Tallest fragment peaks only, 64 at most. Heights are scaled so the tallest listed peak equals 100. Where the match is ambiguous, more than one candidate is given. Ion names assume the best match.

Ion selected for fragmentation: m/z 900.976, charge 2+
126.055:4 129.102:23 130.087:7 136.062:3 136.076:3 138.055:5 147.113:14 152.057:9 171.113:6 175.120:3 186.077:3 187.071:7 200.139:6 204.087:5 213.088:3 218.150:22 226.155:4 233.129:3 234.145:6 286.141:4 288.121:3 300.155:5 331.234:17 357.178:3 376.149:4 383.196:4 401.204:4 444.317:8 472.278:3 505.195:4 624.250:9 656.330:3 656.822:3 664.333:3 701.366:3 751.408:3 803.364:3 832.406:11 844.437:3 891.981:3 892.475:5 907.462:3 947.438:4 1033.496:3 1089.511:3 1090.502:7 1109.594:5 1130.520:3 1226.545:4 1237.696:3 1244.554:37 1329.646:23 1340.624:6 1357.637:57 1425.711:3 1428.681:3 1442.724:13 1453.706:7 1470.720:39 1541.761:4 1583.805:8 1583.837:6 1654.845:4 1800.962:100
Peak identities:
  129.102 y1-H2O
  130.087 y1-NH3
  136.076 Imm-Y
  147.113 y1
  171.113 b2
  187.071 internal GE
  200.139 y2-H2O
  218.150 y2
  288.121 internal GET
  300.155 b3
  331.234 y3
  357.178 internal ENI
  383.196 b4-H2O
  401.204 b4
  444.317 y4
  751.408 y12²⁺
  844.437 y14²⁺
  891.981 prec-H2O²⁺
  892.475 prec-H2O²⁺ isotope
  1109.594 y9
  1130.520 b9
  1226.545 b10-H2O
  1237.696 y10
  1244.554 b10
  1329.646 a11
  1340.624 b11-NH3
  1357.637 b11
  1442.724 a12
  1453.706 b12-NH3
  1470.720 b12
  1583.805 b13
  1654.845 b14
What it could be:
1. LGETYKDH(+57.02)ENIIIAK | 0.50
2. LGETYKD(+57.02)HENIIIAK | 0.15
3. LGETYKDHE(+57.02)NIIIAK | 0.10
The doubt is over which residue is modified.

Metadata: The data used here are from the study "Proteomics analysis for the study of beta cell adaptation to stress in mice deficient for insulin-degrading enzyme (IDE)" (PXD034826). The sample is from Mus musculus. The sample: strain: NOD; material: pancreatic islets. Proteolysis: trypsin. MS instrument: timsTOF. Processing: isotope clusters collapsed and converted to charge 1; other peaks left as measured.